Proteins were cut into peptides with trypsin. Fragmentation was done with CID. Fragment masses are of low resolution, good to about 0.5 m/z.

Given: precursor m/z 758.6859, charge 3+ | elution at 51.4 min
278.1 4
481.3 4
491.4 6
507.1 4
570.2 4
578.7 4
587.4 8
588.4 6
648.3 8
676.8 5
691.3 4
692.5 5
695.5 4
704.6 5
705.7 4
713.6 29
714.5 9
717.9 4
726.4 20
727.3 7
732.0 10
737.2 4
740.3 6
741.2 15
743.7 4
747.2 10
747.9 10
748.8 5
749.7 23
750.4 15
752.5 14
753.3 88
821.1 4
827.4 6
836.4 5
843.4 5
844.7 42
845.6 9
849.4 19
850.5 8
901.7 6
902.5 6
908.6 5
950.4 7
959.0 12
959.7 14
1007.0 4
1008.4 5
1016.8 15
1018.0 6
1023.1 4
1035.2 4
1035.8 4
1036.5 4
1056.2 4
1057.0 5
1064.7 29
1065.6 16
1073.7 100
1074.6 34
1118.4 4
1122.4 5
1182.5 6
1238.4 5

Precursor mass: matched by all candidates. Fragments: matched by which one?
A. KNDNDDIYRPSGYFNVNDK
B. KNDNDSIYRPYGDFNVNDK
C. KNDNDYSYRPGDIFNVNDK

KNDNDYSYRPGDIFNVNDK, option C. b and y ion matches: 10 for A, 11 for B and 15 for C.

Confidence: 0.99
Fragment matches: [(587.4, "b5"), (713.6, "b12++"), (750.4, "b6"), (843.4, "b14++"), (844.7, "y14++"), (849.4, "y7"), (850.5, "y7 isotope"), (959.0, "y16++"), (1007.0, "b17++"), (1016.8, "y17++"), (1064.7, "b18++ or y18-H2O++"), (1073.7, "y18++")]